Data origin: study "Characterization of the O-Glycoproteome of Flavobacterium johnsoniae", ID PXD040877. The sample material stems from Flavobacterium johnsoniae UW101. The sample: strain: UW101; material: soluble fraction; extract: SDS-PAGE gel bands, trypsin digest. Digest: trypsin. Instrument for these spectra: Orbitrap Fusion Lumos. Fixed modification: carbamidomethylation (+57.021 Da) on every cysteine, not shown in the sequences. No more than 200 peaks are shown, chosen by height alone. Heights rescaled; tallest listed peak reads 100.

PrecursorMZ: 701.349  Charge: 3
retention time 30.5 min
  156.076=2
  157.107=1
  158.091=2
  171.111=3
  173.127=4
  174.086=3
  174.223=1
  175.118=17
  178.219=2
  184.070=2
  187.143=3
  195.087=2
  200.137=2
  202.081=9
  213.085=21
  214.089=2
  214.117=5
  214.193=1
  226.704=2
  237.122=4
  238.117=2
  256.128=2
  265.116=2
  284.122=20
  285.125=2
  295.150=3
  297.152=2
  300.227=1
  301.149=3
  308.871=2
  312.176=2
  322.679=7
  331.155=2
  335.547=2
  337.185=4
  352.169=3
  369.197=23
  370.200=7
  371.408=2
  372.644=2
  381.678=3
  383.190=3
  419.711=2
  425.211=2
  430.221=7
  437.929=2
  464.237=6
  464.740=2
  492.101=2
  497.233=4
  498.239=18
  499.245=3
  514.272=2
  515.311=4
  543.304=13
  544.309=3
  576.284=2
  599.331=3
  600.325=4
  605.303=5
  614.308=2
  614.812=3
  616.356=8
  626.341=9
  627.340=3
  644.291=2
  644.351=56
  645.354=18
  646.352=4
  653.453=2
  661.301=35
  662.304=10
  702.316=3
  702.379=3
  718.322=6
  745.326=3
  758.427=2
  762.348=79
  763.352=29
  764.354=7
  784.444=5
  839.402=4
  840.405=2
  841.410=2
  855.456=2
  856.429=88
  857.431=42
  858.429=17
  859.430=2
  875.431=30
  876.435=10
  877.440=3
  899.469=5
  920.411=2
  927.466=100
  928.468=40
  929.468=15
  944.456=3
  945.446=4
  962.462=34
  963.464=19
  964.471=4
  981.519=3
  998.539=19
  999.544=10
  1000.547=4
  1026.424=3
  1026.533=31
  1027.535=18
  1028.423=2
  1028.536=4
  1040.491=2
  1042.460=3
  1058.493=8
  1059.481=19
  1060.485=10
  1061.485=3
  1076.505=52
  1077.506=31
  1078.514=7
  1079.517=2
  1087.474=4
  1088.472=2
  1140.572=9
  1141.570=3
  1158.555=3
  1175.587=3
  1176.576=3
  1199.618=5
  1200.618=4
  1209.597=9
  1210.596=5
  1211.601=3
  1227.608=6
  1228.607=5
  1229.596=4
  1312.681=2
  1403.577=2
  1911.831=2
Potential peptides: {"RICLTPDAVNSLTYEGHR": "firm"}
Mods: only the fixed ones
Calculated mass: 2101.0375 Da
Intensity explained: 91%
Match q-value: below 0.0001
Species: Flavobacterium johnsoniae
Precursor neutral mass: 2101.025 Da
Residues whose order the peaks leave open: R1-C3, P6-D7
Fragment assignments: y1-H2O 157.107, y1-NH3 158.091, int AV 171.111, int NS-CO 174.086, y1 175.118, int NS-H2O 184.070, int GH 195.087, int NS 202.081, int PD 213.085, int PD 13C 214.089, int VN 214.117, int TY-CO 237.122, int TY 265.116, int PDA 284.122, int PDA 13C 285.125, y2-NH3 295.150, int VNS 301.149, y2 312.176, b5 2+ 322.679, y5 2+ 331.155, y3-NH3 352.169, y3 369.197, y3 13C 370.200, y6 2+ 381.678, int PDAV 383.190, b7-H2O 2+ 419.711, b3 430.221, b8 2+ 464.237, b8 2+ 13C 464.740, int PDAVN 497.233, y4 498.239, y4 13C 499.245, a4 515.311, b4 543.304, b4 13C 544.309, b11-H2O 2+ 605.303, b11 2+ 614.308, b11 2+ 13C 614.812, a5 616.356, b5-H2O 626.341, b5-H2O 13C 627.340, b5 644.351, b5 13C 645.354, b5 13C2 646.352, y5 661.301, y5 13C 662.304, y6-NH3 745.326, y6 762.348, y6 13C 763.352, y6 13C2 764.354, b7-NH3 839.402, b7-NH3 13C 840.405, b7-NH3 13C2 841.410, b7 856.429, b7 13C 857.431, b7 13C2 858.429, b7 13C3 859.430, y7 875.431, y7 13C 876.435, y7 13C2 877.440, a8 899.469, b8 927.466, b8 13C 928.468, b8 13C2 929.468, y8-H2O 944.456, y8 962.462, y8 13C 963.464, y8 13C2 964.471, a9 998.539, a9 13C 999.544, a9 13C2 1000.547, b9 1026.533, b9 13C 1027.535, b9 13C2 1028.536, y9-H2O 1058.493, y9-NH3 1059.481, y9-NH3 13C 1060.485, y9-NH3 13C2 1061.485, y9 1076.505, y9 13C 1077.506, y9 13C2 1078.514, y9 13C3 1079.517, b10 1140.572, b10 13C 1141.570, y10-NH3 1158.555, a11 1199.618, a11 13C 1200.618, b11-H2O 1209.597, b11-H2O 13C 1210.596, b11-H2O 13C2 1211.601, b11 1227.608, b11 13C 1228.607